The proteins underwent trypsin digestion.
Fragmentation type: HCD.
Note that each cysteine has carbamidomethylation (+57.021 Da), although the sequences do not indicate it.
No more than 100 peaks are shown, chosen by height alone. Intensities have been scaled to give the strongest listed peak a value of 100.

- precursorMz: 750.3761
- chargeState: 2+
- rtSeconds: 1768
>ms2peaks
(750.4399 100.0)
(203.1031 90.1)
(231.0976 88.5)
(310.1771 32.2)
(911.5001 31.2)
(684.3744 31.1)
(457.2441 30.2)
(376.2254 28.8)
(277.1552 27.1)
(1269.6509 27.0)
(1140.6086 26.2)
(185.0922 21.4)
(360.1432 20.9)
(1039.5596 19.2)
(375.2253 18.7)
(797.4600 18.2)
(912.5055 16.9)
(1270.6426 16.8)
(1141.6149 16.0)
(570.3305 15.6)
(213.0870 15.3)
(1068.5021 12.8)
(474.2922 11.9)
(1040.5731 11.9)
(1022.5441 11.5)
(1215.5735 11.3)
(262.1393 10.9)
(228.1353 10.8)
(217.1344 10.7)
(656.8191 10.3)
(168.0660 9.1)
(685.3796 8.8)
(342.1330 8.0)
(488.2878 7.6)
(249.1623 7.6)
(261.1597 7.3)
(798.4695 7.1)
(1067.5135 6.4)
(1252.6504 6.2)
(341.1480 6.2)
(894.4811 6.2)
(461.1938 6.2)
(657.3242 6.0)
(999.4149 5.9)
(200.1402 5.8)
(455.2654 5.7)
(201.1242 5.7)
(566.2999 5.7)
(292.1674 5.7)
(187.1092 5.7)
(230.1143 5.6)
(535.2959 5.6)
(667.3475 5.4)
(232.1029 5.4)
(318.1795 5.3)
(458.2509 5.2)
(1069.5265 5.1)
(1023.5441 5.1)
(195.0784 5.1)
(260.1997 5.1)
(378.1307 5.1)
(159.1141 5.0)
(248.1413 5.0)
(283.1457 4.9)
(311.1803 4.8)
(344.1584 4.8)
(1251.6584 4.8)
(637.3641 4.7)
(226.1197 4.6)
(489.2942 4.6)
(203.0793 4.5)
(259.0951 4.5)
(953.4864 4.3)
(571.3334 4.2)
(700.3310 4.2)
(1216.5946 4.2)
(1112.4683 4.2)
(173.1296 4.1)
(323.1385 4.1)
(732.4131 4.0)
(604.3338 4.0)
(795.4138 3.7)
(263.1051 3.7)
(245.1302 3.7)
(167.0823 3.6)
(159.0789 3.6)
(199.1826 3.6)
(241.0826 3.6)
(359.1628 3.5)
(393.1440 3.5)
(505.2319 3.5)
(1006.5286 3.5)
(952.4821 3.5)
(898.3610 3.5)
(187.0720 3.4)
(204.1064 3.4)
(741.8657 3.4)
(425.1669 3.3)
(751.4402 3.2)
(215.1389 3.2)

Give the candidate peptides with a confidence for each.
TEETQNLNLFYK (almost certain, 99%)

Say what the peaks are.
200.1402 NL-CO internal, 203.1031 a2, 204.1064 a2 M+1, 213.0870 b2-H2O, 228.1353 NL internal, 230.1143 TQ internal, 231.0976 b2, 232.1029 b2 M+1, 241.0826 EE-H2O internal, 259.0951 EE internal, 261.1597 LF internal, 292.1674 y2-H2O, 310.1771 y2, 311.1803 y2 M+1, 342.1330 b3-H2O, 344.1584 TQN internal, 360.1432 b3, 455.2654 NLNL internal, 457.2441 y3, 458.2509 y3 M+1, 461.1938 b4, 488.2878 LNLF internal, 489.2942 LNLF internal M+1, 570.3305 y4, 571.3334 y4 M+1, 667.3475 y5-NH3, 684.3744 y5, 685.3796 y5 M+1, 741.8657 precursor-NH3++, 797.4600 y6, 798.4695 y6 M+1, 894.4811 y7-NH3, 911.5001 y7, 912.5055 y7 M+1, 1039.5596 y8, 1140.6086 y9, 1141.6149 y9 M+1, 1269.6509 y10

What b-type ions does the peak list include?
b2, b3 and b4.

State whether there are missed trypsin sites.
The peptide contains none.

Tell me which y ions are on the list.
y2, y3, y4, y5, y6, y7, y8, y9 and y10.